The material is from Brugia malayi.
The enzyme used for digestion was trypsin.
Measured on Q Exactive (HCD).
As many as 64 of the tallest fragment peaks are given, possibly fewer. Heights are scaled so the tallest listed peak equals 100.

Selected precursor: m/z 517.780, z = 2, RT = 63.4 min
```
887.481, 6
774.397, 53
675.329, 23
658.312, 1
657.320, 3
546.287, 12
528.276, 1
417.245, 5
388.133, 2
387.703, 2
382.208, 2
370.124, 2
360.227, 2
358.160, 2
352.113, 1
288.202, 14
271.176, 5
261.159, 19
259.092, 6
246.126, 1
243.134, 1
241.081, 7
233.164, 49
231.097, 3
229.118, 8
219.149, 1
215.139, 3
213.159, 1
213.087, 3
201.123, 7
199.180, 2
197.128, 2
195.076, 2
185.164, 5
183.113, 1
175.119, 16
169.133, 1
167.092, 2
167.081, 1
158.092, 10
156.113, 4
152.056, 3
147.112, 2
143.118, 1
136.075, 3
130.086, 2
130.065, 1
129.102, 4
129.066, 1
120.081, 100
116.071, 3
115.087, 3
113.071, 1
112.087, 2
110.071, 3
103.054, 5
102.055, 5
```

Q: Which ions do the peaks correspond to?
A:
| m/z | ion |
|---|---|
| 102.055 | Imm-E |
| 112.087 | Imm-R-17 |
| 120.081 | Imm-F |
| 158.092 | y1-17 |
| 175.119 | y1 |
| 185.164 | internal LV-28 |
| 201.123 | internal VE-28 |
| 213.159 | internal LV |
| 215.139 | internal EL-28 |
| 229.118 | internal VE |
| 231.097 | internal EE-28 |
| 233.164 | a2 |
| 241.081 | internal EE-18 |
| 243.134 | internal EL |
| 259.092 | internal EE |
| 261.159 | b2 |
| 271.176 | y2-17 |
| 288.202 | y2 |
| 358.160 | internal VEE |
| 360.227 | b3 |
| 370.124 | internal EEE-18 |
| 387.703 | y6^2+ |
| 388.133 | internal EEE |
| 417.245 | y3 |
| 528.276 | y4-18 |
| 546.287 | y4 |
| 657.320 | y5-18 |
| 675.329 | y5 |
| 774.397 | y6 |
| 887.481 | y7 |

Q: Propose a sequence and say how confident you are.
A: FLVEEELR
Conf.: 99%

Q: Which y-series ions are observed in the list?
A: y1, y2, y3, y4, y5, y6 and y7.